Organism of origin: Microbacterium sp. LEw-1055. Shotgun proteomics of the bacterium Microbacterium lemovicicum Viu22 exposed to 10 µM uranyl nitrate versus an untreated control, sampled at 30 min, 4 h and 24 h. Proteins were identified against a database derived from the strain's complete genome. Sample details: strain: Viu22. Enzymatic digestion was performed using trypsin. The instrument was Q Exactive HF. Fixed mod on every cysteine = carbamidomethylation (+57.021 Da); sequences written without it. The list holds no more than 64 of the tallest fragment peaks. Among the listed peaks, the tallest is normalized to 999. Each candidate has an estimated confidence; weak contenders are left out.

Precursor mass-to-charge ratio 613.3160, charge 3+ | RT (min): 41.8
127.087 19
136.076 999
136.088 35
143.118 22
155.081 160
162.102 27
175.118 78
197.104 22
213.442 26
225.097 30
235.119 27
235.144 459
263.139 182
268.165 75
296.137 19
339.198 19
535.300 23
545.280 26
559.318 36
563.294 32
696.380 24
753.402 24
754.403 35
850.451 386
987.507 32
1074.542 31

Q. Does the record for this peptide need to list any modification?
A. None to report.

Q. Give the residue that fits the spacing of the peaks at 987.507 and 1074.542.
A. Here the gap is 87.035, a match for serine (S) with its residue mass of 87.032.

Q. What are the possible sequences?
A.
#1 VYYPGLASHPGHELAAR, probability 99%

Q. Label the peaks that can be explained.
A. int(PG-CO) (127.087), imm. Y (136.076), int(PG) (155.081), y(1) (175.118), int(SH-CO) (197.104), int(SH) (225.097), int(HP) (235.119), a(2) (235.144), b(2) (263.139), int(PGL) (268.165), int(ASH) (296.137), y(5) (559.318), int(PGLASH) (563.294), y(6) (696.380), y(7) (753.402), y(8) (850.451), y(9) (987.507), y(10) (1074.542)

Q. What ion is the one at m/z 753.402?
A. The peak at m/z 753.402 is the ion y(7), which here means the last 7 residues (GHELAAR), charge 1+.

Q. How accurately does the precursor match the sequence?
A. Using the theoretical m/z of 613.3163, one obtains an error of -0.5 ppm.

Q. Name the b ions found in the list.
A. b2.

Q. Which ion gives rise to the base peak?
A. m/z 136.076 represents imm. Y, namely the immonium ion of tyrosine.